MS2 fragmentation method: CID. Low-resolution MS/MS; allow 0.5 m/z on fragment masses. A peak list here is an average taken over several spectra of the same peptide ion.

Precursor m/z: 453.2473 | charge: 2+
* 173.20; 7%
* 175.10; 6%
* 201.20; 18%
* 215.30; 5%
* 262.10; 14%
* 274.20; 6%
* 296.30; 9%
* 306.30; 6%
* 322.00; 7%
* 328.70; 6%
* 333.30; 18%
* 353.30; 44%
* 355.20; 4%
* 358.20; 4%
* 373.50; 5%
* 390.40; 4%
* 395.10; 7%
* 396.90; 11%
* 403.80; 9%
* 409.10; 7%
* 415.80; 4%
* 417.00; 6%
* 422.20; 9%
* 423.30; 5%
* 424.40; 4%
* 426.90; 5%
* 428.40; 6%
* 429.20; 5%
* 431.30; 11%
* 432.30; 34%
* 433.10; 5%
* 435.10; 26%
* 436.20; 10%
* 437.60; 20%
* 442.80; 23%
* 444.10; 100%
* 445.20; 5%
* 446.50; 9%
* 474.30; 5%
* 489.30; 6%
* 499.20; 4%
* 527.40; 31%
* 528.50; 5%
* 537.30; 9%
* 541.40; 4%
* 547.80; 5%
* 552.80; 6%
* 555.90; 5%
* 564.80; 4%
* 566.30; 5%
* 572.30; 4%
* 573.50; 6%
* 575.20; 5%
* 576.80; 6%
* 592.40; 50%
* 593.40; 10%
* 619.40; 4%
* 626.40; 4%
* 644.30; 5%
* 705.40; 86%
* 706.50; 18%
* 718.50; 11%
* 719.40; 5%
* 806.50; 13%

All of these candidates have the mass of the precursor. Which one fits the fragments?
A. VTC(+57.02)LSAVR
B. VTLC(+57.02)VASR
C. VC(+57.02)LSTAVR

Candidate B: VTLC(+57.02)VASR.

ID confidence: confident
Interpreted peaks: 175.10: y1; 262.10: y2; 333.30: y3; 432.30: y4; 592.40: y5; 705.40: y6; 353.30: y6^2; 806.50: y7; 403.80: y7^2; 201.20: b2; 474.30: b4; 573.50: b5; 296.30: b3-H2O; 626.40: b6-H2O; 173.20: a2; 444.10: parent-H2O^2; 433.10: y4 M+1; 593.40: y5 M+1; 706.50: y6 M+1